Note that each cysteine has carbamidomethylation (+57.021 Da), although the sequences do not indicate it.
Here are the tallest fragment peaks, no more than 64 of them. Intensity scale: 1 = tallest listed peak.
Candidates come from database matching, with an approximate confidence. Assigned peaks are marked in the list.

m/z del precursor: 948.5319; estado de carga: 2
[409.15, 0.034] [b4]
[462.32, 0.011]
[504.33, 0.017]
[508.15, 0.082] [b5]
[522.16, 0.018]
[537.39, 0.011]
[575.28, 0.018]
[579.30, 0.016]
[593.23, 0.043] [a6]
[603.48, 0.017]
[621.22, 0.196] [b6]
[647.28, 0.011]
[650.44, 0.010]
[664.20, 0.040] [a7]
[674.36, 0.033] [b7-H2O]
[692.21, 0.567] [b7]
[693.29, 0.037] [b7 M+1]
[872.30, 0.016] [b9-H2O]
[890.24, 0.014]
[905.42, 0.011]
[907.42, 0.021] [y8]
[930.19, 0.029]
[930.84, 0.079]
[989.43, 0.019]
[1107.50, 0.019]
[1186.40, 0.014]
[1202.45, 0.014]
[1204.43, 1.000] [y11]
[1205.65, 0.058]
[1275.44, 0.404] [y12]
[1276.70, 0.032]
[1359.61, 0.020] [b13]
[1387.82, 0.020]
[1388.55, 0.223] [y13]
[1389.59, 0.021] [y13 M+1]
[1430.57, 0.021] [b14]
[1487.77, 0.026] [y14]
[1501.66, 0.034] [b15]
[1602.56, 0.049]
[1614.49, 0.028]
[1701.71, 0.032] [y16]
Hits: {"GHVDVLAPTVQELAALEK(+6)": 0.99}
Mods: a heavy SILAC label on K18; Molecular formula: C78[13C]6H140N22O27; Theoretical neutral mass: 1895.0460 Da; Error: +1.7 ppm; Cleavages seen: 9 of 17; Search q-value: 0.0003; Protein's organism: Mus musculus; Measured neutral mass: 1895.049 Da; Residues whose order the peaks leave open: G1-H2, V3-D4, P8-V10, Q11-L13, L16-K18

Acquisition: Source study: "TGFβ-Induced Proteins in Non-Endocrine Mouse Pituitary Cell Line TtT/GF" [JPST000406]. This one is from Mus musculus. Digestion protease: trypsin. Mass spectrometer used: LTQ Orbitrap. Low-resolution MS/MS; allow 0.5 m/z on fragment masses.